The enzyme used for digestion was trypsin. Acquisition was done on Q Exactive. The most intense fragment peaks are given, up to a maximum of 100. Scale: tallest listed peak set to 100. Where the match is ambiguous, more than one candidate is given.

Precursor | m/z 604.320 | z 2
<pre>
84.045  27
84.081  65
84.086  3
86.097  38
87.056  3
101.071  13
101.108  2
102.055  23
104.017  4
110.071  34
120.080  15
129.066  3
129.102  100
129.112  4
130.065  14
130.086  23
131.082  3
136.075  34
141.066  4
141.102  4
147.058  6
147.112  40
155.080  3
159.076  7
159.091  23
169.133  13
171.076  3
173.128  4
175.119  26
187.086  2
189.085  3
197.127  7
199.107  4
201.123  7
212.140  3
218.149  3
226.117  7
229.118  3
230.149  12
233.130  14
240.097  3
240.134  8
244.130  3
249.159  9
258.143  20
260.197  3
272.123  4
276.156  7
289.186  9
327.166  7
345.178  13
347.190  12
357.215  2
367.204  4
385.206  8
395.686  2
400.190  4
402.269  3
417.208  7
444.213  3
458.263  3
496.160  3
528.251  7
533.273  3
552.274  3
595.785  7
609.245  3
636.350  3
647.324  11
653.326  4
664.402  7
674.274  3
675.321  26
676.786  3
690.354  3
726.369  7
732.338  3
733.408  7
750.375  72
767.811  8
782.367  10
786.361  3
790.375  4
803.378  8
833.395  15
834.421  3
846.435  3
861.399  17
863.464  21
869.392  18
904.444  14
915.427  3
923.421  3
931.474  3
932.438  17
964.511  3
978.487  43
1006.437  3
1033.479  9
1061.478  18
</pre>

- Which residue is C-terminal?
  Arginine (R).

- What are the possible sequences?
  {"TKDLPYSVER": "very strong, 98%"}

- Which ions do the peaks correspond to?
  84.045: Imm-E-H2O
84.081: Imm-K-NH3
86.097: Imm-L/I
101.108: Imm-K
102.055: Imm-E
129.112: Imm-R
136.075: Imm-Y
175.119: y1+
212.140: b2-H2O+
230.149: b2+
327.166: y5++
345.178: b3+
357.215: internal KDL
458.263: b4+
653.326: y5+
750.375: y6+
846.435: y7-NH3+
863.464: y7+
978.487: y8+

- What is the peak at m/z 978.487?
  m/z 978.487 corresponds to y8+, i.e. the last 8 residues (DLPYSVER), charge 1+.

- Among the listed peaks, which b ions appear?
  b2, b3 and b4.

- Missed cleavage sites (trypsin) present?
  1 (after K2).

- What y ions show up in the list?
  y1, y5, y6, y7 and y8.